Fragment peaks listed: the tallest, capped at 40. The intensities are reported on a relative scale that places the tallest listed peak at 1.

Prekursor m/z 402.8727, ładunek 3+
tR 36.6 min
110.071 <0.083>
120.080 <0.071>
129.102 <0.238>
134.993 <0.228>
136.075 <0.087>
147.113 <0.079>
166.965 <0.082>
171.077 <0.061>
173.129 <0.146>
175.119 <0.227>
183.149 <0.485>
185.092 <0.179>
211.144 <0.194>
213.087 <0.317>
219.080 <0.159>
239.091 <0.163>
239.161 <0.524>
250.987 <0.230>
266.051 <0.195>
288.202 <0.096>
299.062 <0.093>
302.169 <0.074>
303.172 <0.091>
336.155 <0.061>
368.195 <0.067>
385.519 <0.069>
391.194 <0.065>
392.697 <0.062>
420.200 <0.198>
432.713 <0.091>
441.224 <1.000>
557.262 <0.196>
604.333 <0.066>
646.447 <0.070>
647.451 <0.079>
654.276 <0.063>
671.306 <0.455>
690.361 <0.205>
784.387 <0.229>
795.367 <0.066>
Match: DPIPLNHNMR
Est. probability: 0.99
Modified residues: none | Molecular formula: C51H83N17O15S | Monoisotopic mass: 1205.5975 Da | Precursor error: -1.0 ppm | Protein: Mediator of RNA polymerase II transcription subunit 1 (MED1, Q15648) | Residues: 353-362 | Organism: Homo sapiens | Measured neutral mass: 1205.596 Da | Order taken from the database: D1-P2, N8-M9
Labelled peaks:
110.071 <0.083> "imm(H)"
120.080 <0.071> "?"
129.102 <0.238> "?"
134.993 <0.228> "?"
136.075 <0.087> "?"
147.113 <0.079> "?"
166.965 <0.082> "?"
171.077 <0.061> "?"
173.129 <0.146> "?"
175.119 <0.227> "y1"
183.149 <0.485> "internal PI-CO"
185.092 <0.179> "a2"
211.144 <0.194> "internal PI"
213.087 <0.317> "b2"
219.080 <0.159> "?"
239.091 <0.163> "?"
239.161 <0.524> "?"
250.987 <0.230> "?"
266.051 <0.195> "?"
288.202 <0.096> "?"
299.062 <0.093> "?"
302.169 <0.074> "?"
303.172 <0.091> "?"
336.155 <0.061> "y5²⁺"
368.195 <0.067> "?"
385.519 <0.069> "?"
391.194 <0.065> "?"
392.697 <0.062> "y6²⁺"
420.200 <0.198> "y3"
432.713 <0.091> "y7-NH3²⁺"
441.224 <1.000> "y7²⁺"
557.262 <0.196> "y4"
604.333 <0.066> "?"
646.447 <0.070> "?"
647.451 <0.079> "?"
654.276 <0.063> "y5-NH3"
671.306 <0.455> "y5"
690.361 <0.205> "?"
784.387 <0.229> "y6"
795.367 <0.066> "?"

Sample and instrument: Source species: Homo sapiens. Fragmentation was carried out by HCD.